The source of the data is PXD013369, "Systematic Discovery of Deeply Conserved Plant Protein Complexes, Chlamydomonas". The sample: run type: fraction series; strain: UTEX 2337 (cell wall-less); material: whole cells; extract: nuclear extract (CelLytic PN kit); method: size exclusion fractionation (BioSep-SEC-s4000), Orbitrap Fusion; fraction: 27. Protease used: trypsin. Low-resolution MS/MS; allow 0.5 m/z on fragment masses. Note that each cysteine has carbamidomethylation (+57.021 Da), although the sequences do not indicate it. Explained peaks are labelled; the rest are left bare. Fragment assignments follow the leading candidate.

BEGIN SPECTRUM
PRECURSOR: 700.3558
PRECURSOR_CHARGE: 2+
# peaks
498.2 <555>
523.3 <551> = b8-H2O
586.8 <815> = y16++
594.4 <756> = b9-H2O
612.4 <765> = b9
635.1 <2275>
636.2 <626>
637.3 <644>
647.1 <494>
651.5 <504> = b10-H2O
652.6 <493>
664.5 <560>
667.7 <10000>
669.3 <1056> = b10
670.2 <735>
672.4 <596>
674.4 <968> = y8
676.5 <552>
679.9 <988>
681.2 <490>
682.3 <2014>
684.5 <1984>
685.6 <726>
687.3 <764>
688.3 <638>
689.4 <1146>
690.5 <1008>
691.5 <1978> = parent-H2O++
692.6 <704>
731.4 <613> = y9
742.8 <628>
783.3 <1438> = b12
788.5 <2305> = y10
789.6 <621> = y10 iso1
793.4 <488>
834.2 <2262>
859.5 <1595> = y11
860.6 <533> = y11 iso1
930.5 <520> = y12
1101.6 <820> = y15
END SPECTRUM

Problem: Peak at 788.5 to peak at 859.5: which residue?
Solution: It works out to 71.0, which fits alanine (A) (residue mass 71.0).

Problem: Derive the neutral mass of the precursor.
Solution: By the relation M = (m/z − 1.00728) × 2, M is 1398.697 Da.

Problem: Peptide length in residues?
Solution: Number of residues: 19.

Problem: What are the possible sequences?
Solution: AGVAGGGAAGGGAASAAAR (confident)